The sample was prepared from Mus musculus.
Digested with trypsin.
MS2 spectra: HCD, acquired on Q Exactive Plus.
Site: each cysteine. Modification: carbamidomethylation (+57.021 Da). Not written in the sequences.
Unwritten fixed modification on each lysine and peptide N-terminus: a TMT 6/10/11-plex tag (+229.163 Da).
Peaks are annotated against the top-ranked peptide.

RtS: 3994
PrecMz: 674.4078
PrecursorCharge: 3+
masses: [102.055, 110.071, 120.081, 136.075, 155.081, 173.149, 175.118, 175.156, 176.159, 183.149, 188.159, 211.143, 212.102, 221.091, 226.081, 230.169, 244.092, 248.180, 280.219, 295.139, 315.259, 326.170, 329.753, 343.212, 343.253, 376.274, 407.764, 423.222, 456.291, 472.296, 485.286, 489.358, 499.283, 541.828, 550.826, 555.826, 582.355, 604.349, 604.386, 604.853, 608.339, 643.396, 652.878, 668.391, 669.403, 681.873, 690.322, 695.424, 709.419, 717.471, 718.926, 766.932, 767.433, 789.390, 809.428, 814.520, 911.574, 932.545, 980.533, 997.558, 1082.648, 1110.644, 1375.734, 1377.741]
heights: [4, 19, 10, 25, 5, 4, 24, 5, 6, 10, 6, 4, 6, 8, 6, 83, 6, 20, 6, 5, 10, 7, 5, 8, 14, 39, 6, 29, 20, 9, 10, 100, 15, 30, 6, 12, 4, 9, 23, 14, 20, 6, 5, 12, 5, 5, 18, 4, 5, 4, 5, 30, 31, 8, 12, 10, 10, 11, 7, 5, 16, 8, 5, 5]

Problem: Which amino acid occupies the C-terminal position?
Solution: Residue: lysine (K).

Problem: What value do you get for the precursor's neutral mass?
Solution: The calculation (m/z − 1.00728) × 3 returns 2020.202 Da.

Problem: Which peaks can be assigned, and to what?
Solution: y1 +K (376.274); y2 +L (489.358); y3 +N[Deamidated] (604.386); y4 +L (717.471); y5 +P (814.520); y5++ (407.764); y6 +P (911.574); y6++ (456.291); b1 +I (343.253); b2 +E (472.296); b4++ +GR (343.212); b8 (997.558); b8++ (499.283); b9 +L (1110.644); b9++ (555.826); b10++ +P (604.349); b11++ +P (652.878); b12++ +L (709.419); b13++ +N[Deamidated] (766.932); b4-NH3 (668.391); b8-NH3 (980.533); a1 (315.259); a9 (1082.648); internal PG (155.081); internal LP-CO (183.149); internal LP (211.143); internal PLN[Deamidated] (326.170); internal PPLN[Deamidated] (423.222); immonium E (102.055); whole tag (230.169); b10++ isotope (604.853); b13++ isotope (767.433)

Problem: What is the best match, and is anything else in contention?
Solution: IEGRPGASLPPLN[Deamidated]LK 99%

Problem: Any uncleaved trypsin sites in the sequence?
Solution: Missed sites: 0.

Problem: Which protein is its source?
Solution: Pyruvate carboxylase, mitochondrial (Pc, Q05920), residues 974 to 988 (other genes whose proteins hold it: 1).